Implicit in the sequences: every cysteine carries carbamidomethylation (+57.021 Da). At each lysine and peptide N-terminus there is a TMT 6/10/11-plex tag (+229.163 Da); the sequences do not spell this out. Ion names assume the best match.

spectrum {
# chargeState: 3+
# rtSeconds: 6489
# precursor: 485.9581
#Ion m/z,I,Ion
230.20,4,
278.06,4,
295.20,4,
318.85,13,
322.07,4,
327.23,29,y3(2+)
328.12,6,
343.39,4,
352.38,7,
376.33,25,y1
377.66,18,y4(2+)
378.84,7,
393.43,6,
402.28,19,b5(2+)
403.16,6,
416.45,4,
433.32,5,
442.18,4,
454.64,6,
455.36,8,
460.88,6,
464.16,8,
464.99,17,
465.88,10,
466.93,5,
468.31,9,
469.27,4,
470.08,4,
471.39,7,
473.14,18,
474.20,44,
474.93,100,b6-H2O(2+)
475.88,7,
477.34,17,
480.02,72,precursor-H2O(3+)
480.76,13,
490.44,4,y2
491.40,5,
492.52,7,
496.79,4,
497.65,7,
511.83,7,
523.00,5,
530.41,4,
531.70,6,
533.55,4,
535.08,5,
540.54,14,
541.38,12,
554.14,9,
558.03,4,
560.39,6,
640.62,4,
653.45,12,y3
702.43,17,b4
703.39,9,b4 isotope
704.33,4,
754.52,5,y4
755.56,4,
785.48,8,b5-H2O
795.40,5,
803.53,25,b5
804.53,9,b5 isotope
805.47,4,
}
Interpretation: YVPLTYNK
Probability: 98%
Modified residues: only the fixed ones
Formula: C64[13C]8H112N12[15N]2O17
Theoretical neutral mass: 1454.8539 Da
Precursor error: -1.0 ppm
Matched intensity: 48%
Backbone bonds with an ion: 4 of 7
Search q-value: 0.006

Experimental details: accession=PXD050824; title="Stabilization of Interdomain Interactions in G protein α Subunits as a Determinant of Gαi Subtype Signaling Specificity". Organism of origin: Homo sapiens. Digestion: trypsin. The instrument was Orbitrap Fusion, and the fragmentation method was CID. Fragments were measured at unit resolution, so match them within 0.5 m/z.